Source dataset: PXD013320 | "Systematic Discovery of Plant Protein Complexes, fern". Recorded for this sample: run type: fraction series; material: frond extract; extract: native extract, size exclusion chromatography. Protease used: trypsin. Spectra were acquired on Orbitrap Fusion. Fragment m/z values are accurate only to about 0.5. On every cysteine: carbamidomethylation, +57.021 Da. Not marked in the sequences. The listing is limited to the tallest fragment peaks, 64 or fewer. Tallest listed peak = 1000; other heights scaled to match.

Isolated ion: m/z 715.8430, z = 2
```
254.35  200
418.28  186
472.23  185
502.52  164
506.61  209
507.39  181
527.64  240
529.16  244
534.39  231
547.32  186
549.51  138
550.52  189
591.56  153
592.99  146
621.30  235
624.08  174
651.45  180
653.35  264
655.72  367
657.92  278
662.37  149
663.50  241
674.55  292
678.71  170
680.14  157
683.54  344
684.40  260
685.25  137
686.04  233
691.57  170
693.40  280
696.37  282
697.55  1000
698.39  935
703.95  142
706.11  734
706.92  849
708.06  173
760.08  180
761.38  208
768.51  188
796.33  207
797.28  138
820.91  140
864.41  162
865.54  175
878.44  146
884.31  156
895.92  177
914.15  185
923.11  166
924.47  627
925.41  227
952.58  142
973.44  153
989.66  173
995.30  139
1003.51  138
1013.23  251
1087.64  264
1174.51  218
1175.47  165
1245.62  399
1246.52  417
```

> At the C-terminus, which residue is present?
Lysine, i.e. K.

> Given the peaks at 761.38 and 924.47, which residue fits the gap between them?
Observed 163.09, residue mass 163.06, matched to tyrosine (Y).

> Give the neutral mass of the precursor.
1429.671 Da; that is (m/z − 1.00728) times 2.

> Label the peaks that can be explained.
y4 (418.28), y5 (547.32), b6-NH3 (653.35), parent-H2O^2 (706.92), y7 (761.38), b8 (884.31), y8 (924.47), y8+i (925.41), y9 (1087.64), y10 (1174.51), y10+i (1175.47), y11 (1245.62)

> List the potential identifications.
1. GQASYYTIEVDGK (0.99)

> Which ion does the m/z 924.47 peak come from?
The peak at m/z 924.47 is the ion y8, which here means the last 8 residues (YTIEVDGK), charge 1+.

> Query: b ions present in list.
b8.

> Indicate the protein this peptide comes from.
DUF427 domain-containing protein (KP509_12G031600, A0A8T2TKG4), residues 51 to 63.